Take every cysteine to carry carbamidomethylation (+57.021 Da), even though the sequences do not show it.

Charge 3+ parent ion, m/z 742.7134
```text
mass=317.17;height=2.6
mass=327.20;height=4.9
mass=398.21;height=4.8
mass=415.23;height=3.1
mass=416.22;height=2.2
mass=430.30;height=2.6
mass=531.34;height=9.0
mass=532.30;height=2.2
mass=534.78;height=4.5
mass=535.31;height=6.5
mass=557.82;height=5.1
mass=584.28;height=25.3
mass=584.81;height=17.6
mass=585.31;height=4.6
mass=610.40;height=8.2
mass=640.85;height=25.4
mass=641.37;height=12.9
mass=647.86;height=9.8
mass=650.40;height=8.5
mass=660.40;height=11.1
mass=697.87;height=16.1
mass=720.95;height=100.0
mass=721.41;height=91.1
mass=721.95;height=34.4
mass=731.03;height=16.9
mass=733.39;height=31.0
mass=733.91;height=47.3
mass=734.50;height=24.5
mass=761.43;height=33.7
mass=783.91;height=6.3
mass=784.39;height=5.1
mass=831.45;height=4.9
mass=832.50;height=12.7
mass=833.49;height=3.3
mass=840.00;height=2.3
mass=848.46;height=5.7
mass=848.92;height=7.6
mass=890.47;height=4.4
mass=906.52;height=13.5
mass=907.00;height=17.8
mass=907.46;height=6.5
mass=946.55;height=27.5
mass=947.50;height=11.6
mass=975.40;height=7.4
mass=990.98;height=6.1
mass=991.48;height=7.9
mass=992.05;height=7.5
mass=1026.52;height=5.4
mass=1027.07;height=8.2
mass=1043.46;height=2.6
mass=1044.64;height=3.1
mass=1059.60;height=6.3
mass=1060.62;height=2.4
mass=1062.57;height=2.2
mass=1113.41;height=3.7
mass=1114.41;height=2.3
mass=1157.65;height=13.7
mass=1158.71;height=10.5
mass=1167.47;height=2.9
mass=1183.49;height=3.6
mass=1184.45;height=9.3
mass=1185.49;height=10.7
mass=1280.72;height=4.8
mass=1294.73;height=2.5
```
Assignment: YNHPARAEEVLNATETLAAR
Assignment confidence: 99%
Calculated monoisotopic mass: 2225.1189 Da | Backbone bonds with an ion: 13 of 19 | Measured neutral mass: 2225.118 Da | Order not shown by the fragments: Y1-N2, P4-E9
Labelled peaks: 317.17: y3; 398.21: b3-17; 415.23: b3; 430.30: y4; 531.34: y5; 532.30: y5 iso1; 534.78: b9^2; 584.28: b10^2; 640.85: b11^2; 650.40: y18^3; 660.40: y6; 697.87: b12^2; 721.41: b6-18; 733.39: b13^2; 761.43: y7; 783.91: b14^2; 832.50: y8; 833.49: y8 iso1; 848.46: b15^2; 906.52: y17^2; 946.55: y9; 947.50: y9 iso1; 990.98: b18^2; 1026.52: b19^2; 1059.60: y10; 1060.62: y10 iso1; 1167.47: b10; 1280.72: b11

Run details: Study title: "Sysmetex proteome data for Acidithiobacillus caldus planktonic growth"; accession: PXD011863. Sampled organism(s): Acidithiobacillus caldus. Conditions of this sample: material: planktonic cells. Peptides were produced with trypsin as the protease. Instrument: LTQ Orbitrap Elite. Fragment m/z values are accurate only to about 0.5.